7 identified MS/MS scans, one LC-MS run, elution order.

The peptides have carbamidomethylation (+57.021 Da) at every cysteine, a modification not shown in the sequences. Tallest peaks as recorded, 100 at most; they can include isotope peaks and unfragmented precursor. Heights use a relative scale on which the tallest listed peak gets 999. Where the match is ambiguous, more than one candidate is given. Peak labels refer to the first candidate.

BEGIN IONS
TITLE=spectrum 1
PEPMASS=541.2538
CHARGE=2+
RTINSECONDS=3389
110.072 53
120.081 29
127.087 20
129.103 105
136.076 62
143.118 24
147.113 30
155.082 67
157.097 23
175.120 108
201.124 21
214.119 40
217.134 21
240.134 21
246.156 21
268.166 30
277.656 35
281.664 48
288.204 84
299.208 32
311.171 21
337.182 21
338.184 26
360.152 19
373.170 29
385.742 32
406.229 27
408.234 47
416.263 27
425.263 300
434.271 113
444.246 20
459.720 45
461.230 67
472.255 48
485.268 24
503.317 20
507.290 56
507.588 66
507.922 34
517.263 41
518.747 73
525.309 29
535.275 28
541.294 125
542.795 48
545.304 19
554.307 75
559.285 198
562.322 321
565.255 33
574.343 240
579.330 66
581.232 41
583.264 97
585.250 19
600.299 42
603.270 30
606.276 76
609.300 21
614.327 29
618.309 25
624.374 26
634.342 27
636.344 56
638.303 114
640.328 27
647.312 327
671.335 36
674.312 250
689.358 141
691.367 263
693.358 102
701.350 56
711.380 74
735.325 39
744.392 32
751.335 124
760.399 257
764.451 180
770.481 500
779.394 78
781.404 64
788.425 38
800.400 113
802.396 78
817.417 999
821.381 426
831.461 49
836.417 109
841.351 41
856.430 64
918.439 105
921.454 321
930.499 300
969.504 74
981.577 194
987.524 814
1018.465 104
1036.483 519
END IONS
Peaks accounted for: y1 +R (175.120), y2 +A (246.156), y4 +PE (472.255), y5 +S (559.285), y6 +D (674.312), y7 +F (821.381), y8 +P (918.439), y8²⁺ (459.720), immonium F (120.081), immonium Y (136.076)
ID: YPFDSPEAR (highly likely)
Mass error: +5.0 ppm; From protein: Ribonucleoside-diphosphate reductase (BN1205_013310, B9PYC5); Protein positions: 575-583; Residues whose order the peaks leave open: P6-E7

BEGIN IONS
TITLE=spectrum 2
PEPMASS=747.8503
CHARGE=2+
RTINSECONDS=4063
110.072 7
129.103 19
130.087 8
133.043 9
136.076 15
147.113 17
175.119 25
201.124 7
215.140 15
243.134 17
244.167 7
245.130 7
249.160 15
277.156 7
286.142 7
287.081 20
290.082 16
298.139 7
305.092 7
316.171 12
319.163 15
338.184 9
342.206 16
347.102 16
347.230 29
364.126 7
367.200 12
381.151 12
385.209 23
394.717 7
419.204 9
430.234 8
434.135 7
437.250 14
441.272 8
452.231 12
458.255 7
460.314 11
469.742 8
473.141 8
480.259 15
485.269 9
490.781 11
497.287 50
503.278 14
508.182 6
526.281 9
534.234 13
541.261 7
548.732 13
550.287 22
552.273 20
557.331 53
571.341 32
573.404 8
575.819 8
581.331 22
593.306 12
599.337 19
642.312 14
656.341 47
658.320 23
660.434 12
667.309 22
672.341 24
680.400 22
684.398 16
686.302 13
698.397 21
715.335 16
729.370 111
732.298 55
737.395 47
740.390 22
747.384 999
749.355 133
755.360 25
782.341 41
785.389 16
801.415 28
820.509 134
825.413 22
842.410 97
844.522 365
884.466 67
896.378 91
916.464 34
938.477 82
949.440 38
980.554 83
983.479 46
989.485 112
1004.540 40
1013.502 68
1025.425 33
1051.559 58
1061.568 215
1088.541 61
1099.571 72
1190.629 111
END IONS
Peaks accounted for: y1 +K (147.113), y3 +TV (347.230), y4 +I (460.314), y5 +L (573.404), y6 +S (660.434), y8 +PS (844.522), y9 +C (1004.540), y10 +G (1061.568), y11 +E (1190.629), b3 +GSC (305.092), b4 +E (434.135), y1-H2O (129.103), y1-NH3 (130.087), y12-NH3²⁺ (667.309), b3-H2O (287.081), b5-H2O (473.141), internal CEG (347.102), internal PSSL (385.209), immonium C(cam) (133.043)
ID: GSCEGCPSSLITVK (almost certain)
Mass error: +0.4 ppm; Residues whose order the peaks leave open: G1-C3, P7-S8, T12-V13

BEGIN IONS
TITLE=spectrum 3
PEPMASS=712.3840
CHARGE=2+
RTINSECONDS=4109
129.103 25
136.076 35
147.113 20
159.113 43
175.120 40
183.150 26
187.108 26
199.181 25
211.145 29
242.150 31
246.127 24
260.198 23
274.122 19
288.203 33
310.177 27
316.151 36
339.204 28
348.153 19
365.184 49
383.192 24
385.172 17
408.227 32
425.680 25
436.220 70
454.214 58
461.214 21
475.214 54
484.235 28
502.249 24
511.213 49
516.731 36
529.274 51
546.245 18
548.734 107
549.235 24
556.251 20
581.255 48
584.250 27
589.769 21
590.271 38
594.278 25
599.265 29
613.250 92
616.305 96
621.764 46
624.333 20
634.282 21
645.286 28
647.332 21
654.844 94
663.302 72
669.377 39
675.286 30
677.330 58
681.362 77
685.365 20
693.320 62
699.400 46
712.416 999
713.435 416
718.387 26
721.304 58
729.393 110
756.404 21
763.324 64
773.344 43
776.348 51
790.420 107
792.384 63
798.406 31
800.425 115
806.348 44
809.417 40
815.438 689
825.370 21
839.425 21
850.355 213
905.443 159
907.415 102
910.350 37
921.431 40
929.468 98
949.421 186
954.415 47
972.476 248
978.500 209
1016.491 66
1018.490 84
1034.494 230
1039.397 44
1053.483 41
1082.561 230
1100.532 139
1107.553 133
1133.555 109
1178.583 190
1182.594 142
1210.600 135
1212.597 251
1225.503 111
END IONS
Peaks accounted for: y1 +K (147.113), y2 +Y (310.177), y5 +SQV (624.333), y6 +G (681.362), y7 +Q (809.417), y8 +Y (972.476), y9 +Q (1100.532), b2 +LP (211.145), b7 (800.425), y1-H2O (129.103), y7-NH3 (792.384), y11-NH3²⁺ (647.332), a2 (183.150), immonium Y (136.076)
ID: LPLQYQGSQVYK (highly likely)
Mass error: +1.9 ppm; Residues whose order the peaks leave open: L1-P2, S8-V10

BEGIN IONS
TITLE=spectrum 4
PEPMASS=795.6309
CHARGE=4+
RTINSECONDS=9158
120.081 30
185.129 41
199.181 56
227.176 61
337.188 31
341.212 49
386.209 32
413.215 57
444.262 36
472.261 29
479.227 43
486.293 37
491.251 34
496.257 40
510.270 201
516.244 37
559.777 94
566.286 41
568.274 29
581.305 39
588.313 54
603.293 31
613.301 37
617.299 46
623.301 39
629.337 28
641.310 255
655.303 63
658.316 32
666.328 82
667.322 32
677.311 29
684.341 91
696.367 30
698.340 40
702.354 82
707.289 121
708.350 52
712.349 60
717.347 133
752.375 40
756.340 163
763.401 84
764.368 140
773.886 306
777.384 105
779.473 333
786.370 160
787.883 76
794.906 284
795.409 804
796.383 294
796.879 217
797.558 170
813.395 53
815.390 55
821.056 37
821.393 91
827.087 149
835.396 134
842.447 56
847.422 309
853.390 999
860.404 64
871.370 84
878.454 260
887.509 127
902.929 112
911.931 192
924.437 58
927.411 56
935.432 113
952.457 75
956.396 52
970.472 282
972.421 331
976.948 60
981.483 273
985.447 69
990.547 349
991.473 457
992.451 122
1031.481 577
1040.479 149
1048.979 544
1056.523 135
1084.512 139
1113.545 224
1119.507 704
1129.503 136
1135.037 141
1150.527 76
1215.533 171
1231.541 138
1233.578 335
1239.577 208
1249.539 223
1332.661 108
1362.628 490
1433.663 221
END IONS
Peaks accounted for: y3 +HEK (413.215), y4 +P (510.270), y5 +M (641.310), y6 +D (756.340), y7 +P (853.390), y8 +K (981.483), y8²⁺ (491.251), y9²⁺ +H (559.777), y10 +D (1233.578), y10²⁺ (617.299), y11 +V (1332.661), y12 +T (1433.663), y12²⁺ (717.347), y13²⁺ +L (773.886), y14²⁺ +F (847.422), y15²⁺ +E (911.931), y17²⁺ +NC (1048.979), y21²⁺ (1239.577), y22³⁺ +T (860.404), b2 +IA (185.129), b5 +MGV (472.261), b7 +ET (702.354), b10 +PNG (970.472), y5-H2O (623.301), y11-NH3²⁺ (658.316), y12-H2O²⁺ (708.350), y15-H2O²⁺ (902.929), y17-NH3²⁺ (1040.479), b7-H2O (684.341), b10-H2O (952.457), internal PNGLN (496.257), internal PDMPHE (707.289), immonium F (120.081)
ID: IAMGVETPNGLNCEFLTVDHKPDMPHEK (almost certain)
Mass error: +1.9 ppm; From protein: Serine-threonine phosophatase 2C (BN1205_023920, A0A0F7UXX2); Protein positions: 167-194; Residues whose order the peaks leave open: I1-A2, M3-V5, P8-G10, N12-C13, H26-K28

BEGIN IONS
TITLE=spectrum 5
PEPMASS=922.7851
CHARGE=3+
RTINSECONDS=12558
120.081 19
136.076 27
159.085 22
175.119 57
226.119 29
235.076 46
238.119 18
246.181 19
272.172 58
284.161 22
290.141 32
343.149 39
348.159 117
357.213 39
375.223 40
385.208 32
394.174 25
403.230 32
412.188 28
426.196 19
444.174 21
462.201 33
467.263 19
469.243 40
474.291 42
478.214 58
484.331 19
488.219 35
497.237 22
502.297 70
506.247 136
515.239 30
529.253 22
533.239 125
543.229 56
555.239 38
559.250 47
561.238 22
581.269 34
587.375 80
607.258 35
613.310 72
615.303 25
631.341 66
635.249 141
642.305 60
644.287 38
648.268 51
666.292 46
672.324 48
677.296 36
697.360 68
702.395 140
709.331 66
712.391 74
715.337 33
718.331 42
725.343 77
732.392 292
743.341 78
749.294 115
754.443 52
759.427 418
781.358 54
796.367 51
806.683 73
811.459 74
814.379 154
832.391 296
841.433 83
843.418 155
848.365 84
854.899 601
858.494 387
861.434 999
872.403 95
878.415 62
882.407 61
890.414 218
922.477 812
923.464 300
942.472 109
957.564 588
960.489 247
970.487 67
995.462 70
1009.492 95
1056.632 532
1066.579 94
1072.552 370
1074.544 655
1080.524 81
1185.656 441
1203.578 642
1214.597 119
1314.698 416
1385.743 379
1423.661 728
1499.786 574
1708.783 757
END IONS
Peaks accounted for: y1 +R (175.119), y2 +D (290.141), y3 +I (403.230), y4 +V (502.297), y5 +E (631.341), y6 +T (732.392), y7 +E (861.434), y8 +V (960.489), y9 +N (1074.544), y10 +E (1203.578), y12 +GY (1423.661), y15 +PGM (1708.783), y15²⁺ (854.899), y16²⁺ +A (890.414), y7-H2O (843.418), y8-H2O (942.472), y9-NH3²⁺ (529.253), internal APG (226.119), internal PASSSM (561.238), internal PGMGYE (635.249), immonium Y (136.076)
ID: LLPASSSMSLAPGMGYENVETEVIDR (almost certain)
Mass error: +3.0 ppm; From protein: P-type sodium-transporting ATPase4 (ATP4, B9QMJ0); Protein positions: 113-138; Residues whose order the peaks leave open: L1-L10, P12-M14, G15-Y16

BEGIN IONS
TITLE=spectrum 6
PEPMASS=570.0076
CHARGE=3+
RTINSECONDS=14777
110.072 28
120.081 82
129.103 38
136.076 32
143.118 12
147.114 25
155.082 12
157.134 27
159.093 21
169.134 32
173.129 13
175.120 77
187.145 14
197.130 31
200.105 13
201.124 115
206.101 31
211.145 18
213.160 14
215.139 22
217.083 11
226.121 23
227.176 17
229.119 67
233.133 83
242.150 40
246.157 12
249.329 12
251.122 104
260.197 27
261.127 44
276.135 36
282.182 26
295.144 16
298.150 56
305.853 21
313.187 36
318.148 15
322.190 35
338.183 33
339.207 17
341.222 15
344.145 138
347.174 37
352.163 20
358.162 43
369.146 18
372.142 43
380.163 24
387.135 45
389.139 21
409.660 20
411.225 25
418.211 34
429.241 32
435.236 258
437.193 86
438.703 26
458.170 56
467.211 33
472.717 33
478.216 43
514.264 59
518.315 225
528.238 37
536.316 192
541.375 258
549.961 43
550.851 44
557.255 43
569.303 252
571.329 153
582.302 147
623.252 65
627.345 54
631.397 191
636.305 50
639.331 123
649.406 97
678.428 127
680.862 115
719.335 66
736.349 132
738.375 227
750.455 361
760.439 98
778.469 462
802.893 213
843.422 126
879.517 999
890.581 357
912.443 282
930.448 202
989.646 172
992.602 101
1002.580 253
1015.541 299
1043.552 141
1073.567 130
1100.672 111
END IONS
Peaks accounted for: y1 +K (147.114), y2 +L (260.197), y5 +PLA (541.375), y6 +H (678.428), y8 +IV (890.581), y9 +V (989.646), b4 (478.216), y1-H2O (129.103), y10-NH3 (1100.672), y10-NH3²⁺ (550.851), a2 (251.122), immonium H (110.072), immonium F (120.081)
ID: MFQAIQVIVHPLALK (highly likely)
Mass error: +6.1 ppm; From protein: Cytoadherence-linked asexual protein (BN1205_013470, B6KQU6); Protein positions: 849-863; Residues whose order the peaks leave open: M1-A4, I5-Q6, I8-V9, P11-A13
Likely also present: M(ox)LTFLMLVR [z=2] - y1 (175.120), b2 (261.127), y4 (518.315), y5 (631.397), y6 (778.469), y7 (879.517), y8 (992.602)

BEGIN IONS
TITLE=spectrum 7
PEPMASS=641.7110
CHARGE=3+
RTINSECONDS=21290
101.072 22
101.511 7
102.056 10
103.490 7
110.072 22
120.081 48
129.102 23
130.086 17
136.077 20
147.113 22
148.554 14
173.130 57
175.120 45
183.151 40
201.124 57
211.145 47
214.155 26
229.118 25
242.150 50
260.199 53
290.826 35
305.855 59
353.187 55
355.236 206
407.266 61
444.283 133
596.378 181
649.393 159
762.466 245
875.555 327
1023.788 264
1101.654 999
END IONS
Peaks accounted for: y1 +K (147.113), y2 +I (260.199), y3 +F (407.266), y5 +LE (649.393), y6 +I (762.466), y7 +I (875.555), y9 +PE (1101.654), b3 +LLQ (355.236), b5 +IQ (596.378), y1-H2O (129.102), y1-NH3 (130.086), internal LQ-CO (214.155), internal LQ (242.150), immonium Q (101.072), immonium E (102.056), immonium F (120.081)
ID: LLQIQPEPEIILEFIK (almost certain)
Mass error: -0.9 ppm; From protein: Pre-mRNA-splicing factor 38 (BN1205_080535, V4ZI95); Protein positions: 77-92; Residues whose order the peaks leave open: L1-Q3, I4-Q5, P6-E7, P8-E9, L12-E13

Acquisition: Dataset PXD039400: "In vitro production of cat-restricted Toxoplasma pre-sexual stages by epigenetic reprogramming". Organisms in this study: Homo sapiens and Toxoplasma gondii RH. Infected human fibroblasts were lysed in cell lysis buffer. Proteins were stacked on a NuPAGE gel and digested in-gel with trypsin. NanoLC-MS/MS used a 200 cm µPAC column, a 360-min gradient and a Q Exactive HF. The sample: strain: RH AP2XII-1 mAID / AP2XI-2 mAID; material: infected human foreskin fibroblast cells; genotype: AP2XII-1 and AP2XI-2 conditional double knockdown (auxin-inducible degron); treatment: indole-3-acetic acid (AP2 depletion); time: 48 h; medium: DMEM with 10% fetal bovine serum. The peptides result from digestion with trypsin. Data were collected on Q Exactive HF.